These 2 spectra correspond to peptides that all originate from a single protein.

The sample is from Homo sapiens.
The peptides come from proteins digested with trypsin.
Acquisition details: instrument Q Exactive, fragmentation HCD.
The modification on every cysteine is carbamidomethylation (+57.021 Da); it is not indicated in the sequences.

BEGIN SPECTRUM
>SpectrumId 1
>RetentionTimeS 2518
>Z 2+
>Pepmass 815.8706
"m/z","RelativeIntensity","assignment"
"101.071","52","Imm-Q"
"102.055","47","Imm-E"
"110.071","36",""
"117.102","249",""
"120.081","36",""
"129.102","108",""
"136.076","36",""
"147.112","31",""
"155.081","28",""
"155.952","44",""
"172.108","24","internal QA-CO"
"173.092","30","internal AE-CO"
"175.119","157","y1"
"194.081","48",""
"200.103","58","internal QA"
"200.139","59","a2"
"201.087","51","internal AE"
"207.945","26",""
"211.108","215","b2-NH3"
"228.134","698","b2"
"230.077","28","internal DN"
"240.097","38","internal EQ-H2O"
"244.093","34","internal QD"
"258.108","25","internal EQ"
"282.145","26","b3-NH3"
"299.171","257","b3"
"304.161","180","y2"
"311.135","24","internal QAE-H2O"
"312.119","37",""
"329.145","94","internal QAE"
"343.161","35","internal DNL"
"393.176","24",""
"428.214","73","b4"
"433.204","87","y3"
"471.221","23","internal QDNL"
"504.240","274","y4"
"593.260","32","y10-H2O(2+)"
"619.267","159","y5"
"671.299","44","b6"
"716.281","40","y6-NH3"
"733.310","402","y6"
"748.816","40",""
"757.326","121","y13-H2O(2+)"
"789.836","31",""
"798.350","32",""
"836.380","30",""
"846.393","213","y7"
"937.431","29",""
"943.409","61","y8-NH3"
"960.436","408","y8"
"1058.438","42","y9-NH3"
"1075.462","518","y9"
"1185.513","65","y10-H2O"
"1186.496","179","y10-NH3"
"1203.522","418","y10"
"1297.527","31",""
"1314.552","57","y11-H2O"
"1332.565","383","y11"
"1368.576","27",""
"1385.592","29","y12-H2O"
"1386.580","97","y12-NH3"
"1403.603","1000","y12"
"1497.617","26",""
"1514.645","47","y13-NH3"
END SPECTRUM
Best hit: VQAEQDNLNDAEER (99%)

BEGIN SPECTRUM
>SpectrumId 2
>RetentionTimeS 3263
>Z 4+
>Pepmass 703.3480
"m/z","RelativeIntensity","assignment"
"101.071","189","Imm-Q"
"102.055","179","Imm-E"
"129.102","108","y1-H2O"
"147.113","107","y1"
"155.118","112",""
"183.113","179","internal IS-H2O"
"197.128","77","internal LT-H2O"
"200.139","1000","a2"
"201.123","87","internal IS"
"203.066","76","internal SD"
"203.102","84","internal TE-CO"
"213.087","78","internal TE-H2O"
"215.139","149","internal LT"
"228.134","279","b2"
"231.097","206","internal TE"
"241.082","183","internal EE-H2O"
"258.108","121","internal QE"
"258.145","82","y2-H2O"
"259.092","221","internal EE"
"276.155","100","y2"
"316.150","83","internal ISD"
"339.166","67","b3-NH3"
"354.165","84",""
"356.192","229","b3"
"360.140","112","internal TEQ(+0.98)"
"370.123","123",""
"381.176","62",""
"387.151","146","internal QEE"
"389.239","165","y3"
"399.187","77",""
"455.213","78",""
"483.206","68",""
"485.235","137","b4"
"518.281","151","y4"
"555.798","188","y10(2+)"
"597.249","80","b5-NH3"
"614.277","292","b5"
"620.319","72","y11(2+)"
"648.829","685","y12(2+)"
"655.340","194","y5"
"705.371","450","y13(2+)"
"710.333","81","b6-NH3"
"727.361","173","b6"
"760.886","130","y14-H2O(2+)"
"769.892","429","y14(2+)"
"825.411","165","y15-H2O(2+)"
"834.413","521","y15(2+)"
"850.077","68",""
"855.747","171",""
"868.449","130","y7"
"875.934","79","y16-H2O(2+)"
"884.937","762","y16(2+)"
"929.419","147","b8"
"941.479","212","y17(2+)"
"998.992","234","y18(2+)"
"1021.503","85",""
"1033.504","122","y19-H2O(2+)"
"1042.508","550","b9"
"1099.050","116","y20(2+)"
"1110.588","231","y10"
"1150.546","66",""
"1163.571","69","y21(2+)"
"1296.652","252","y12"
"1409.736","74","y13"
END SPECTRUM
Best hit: NLQEEISDLTEQ(+0.98)LGEGGKNVHELEK (99%)

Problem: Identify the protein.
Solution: Myosin-6 (MYH6, P13533).